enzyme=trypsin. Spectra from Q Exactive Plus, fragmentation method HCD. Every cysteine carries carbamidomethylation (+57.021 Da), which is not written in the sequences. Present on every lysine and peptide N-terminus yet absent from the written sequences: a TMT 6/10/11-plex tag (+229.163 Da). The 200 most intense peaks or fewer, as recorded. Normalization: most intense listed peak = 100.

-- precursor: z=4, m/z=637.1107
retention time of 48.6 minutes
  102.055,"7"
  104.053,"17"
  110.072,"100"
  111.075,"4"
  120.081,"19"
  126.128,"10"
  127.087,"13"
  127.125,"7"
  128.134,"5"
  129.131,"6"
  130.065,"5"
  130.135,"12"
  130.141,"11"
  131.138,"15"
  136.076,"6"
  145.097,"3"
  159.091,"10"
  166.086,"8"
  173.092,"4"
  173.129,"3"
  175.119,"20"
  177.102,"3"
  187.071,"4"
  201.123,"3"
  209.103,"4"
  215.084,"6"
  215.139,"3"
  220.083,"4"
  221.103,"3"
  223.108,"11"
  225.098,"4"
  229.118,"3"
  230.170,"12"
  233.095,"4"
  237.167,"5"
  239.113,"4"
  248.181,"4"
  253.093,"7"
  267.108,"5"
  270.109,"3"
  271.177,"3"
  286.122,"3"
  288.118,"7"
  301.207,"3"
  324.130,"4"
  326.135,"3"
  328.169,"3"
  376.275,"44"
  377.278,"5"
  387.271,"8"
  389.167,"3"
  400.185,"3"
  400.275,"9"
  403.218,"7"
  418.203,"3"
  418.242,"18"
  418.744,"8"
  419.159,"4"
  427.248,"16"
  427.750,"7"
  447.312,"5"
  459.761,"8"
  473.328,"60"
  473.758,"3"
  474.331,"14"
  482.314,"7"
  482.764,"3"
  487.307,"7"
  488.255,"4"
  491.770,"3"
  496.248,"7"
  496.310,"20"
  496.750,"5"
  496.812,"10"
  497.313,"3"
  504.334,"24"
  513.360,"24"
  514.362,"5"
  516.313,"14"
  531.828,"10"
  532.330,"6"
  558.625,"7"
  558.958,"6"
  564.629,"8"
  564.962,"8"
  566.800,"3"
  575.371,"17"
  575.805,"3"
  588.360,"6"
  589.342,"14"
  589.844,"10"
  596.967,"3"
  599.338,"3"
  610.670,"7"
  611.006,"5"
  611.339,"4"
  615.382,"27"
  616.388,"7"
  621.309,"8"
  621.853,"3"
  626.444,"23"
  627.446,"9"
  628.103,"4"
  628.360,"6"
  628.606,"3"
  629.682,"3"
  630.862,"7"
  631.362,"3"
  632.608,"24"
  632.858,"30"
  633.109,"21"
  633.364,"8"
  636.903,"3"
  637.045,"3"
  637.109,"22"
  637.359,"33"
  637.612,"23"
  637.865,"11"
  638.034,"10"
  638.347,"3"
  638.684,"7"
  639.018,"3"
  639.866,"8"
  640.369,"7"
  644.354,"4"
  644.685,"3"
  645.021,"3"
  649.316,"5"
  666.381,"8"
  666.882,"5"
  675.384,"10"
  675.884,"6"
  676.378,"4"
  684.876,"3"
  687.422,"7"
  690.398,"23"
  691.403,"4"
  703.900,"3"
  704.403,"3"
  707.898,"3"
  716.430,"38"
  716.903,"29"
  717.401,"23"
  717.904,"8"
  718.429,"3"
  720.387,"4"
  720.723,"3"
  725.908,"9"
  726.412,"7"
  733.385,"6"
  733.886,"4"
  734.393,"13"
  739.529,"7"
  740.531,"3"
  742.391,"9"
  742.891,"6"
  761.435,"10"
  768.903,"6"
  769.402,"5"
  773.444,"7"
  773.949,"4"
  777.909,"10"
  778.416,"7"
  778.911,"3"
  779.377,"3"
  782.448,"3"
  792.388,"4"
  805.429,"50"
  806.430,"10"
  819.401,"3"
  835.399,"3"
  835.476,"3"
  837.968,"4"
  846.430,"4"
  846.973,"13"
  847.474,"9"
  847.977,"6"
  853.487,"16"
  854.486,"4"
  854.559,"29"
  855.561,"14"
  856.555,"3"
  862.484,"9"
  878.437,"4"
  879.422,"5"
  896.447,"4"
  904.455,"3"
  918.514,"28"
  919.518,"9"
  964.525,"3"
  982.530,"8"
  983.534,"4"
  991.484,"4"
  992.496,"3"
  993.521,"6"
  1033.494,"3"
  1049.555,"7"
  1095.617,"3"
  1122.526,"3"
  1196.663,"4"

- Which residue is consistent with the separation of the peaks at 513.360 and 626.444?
  For a gap of 113.084, the match is leucine or isoleucine (L/I), with residue mass 113.084.

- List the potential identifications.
  AVILLDHADTATLEHTVEVLR
Reliability: 0.99

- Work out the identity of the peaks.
  imm H 110.072 | y6 716.430 | prec 4+ isotope 637.359 | prec-NH3 4+ 632.858 | b12-H2O 2+ 716.903 | b6 854.559 | y5 615.382 | prec-H2O 4+ 632.608 | b3 513.360 | b4 626.444 | prec 4+ 2nd isotope 637.612 | b12-H2O 2+ isotope 717.401 | prec 4+ 637.109 | prec-NH3 4+ isotope 633.109 | b7 2+ 496.310 | y1 175.119 | y7-H2O 2+ 418.242 | y7 2+ 427.248 | y7 853.487 | reporter ion 131.138 | b9 2+ 589.342 | b6 isotope 855.561 | y4 516.313 | b14 2+ 846.973 | intact tag 230.170 | reporter ion 130.135 | prec 4+ 3rd isotope 637.865 | reporter ion 130.141 | b7 2+ isotope 496.812 | b11 2+ 675.384 | b8 2+ 531.828 | reporter ion 126.128 | y14 2+ 777.909 | b9 2+ isotope 589.844 | y13 2+ 742.391 | b2 400.275 | b12 2+ 725.908 | b4 isotope 627.446 | b14 2+ isotope 847.474 | b10 2+ 639.866 | y15 3+ 564.629 | y15 3+ isotope 564.962 | b12-H2O 2+ 2nd isotope 717.904 | y3 387.271 | prec-NH3 4+ 2nd isotope 633.364 | b11-H2O 2+ 666.381 | y8 982.530 | y7-H2O 2+ isotope 418.744 | imm E 102.055 | b5 739.529 | int ADT 288.118 | b13-H2O 2+ 773.444 | y7 2+ isotope 427.750 | b12 2+ isotope 726.412 | b15 3+ 610.670 | y5 isotope 616.388 | y14 2+ isotope 778.416 | reporter ion 127.125 | b10 2+ isotope 640.369 | b10-H2O 2+ 630.862 | int DH 253.093 | b7-H2O 2+ 487.307 | reporter ion 129.131 | y13 2+ isotope 742.891 | b11 2+ isotope 675.884 | b14 2+ 2nd isotope 847.977 | b8 2+ isotope 532.330 | y14-H2O 2+ 768.903 | y13-H2O 2+ 733.385 | reporter ion 128.134 | b3 isotope 514.362 | b11-H2O 2+ isotope 666.882 | b15 3+ isotope 611.006 | int EH 267.108 | y14-H2O 2+ isotope 769.402 | imm H isotope 111.075 | int DHA 324.130 | int TA 173.092 | b18 3+ 720.387 | y7 isotope 854.486 | int HT 239.113 | b13-H2O 2+ isotope 773.949 | y8 isotope 983.534 | b14-H2O 2+ 837.968 | int DH-CO 225.098 | y10 1196.663 | b15 3+ 2nd isotope 611.339 | b16 3+ 644.354 | int AD 187.071 | y13-H2O 2+ isotope 733.886 | int HA 209.103 | y12 2+ 684.876 | int LD 229.118 | int ADT-H2O 270.109 | b10-H2O 2+ isotope 631.362 | y2-NH3 271.177 | int TV-CO 173.129 | int TL 215.139 | b16 3+ isotope 644.685 | b1 301.207 | y9 1095.617 | b13 2+ 782.448 | b7 2+ 2nd isotope 497.313 | int TV 201.123 | int HT-H2O 221.103 | int TA-CO 145.097 | b16 3+ 2nd isotope 645.021 | y14 2+ 2nd isotope 778.911 | int DTAT 389.167 | y8-H2O 2+ 482.764 | b5 isotope 740.531 | y7-H2O 835.476 | b18 3+ isotope 720.723 | y8 2+ 491.770 | y8-H2O 964.525